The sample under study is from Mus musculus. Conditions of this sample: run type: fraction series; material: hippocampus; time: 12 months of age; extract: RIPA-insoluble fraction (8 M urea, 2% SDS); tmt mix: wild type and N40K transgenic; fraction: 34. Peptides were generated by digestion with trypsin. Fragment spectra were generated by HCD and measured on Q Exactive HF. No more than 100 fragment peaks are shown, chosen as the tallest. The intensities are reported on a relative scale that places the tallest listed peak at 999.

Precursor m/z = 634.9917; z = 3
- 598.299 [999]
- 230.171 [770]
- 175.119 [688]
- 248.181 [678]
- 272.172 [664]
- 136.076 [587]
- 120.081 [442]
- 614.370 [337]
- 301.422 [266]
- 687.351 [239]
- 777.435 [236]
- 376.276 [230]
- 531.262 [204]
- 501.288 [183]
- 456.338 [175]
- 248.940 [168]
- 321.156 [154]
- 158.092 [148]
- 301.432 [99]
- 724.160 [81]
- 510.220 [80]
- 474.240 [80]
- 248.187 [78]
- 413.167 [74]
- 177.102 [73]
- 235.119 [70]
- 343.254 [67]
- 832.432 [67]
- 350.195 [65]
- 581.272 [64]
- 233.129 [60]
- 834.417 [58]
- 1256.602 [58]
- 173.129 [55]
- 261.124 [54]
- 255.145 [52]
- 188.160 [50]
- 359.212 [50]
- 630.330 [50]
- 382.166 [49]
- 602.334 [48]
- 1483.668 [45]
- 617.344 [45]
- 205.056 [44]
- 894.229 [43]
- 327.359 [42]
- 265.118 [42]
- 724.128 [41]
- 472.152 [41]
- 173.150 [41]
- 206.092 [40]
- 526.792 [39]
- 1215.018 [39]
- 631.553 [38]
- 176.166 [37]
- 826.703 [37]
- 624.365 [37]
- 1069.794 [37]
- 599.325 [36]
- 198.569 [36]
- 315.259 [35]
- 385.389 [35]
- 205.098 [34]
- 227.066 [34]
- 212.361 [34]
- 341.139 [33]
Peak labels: y1 +R 175.119, y4 +PYY 598.299, b1 +(+229.16)-E 359.212, b2 +D 474.240, b3 +G 531.262, b4 +V 630.330, b5 +G 687.351, b6 +F 834.417, y1-NH3 158.092, y2-NH3 321.156, y4-NH3 581.272, y10-NH3 1256.602, a4 602.334, Imm-F 120.081, Imm-Y 136.076, whole tag 230.171
What it could be:
1) (+229.16)-EDGVGFSIRDPYYR: confident, 99%
Modified residues: a TMT 6/10/11-plex tag on the N-terminus
Chemical formula: C83[13C]4H128N21[15N]O26
Protein's organism: Mus musculus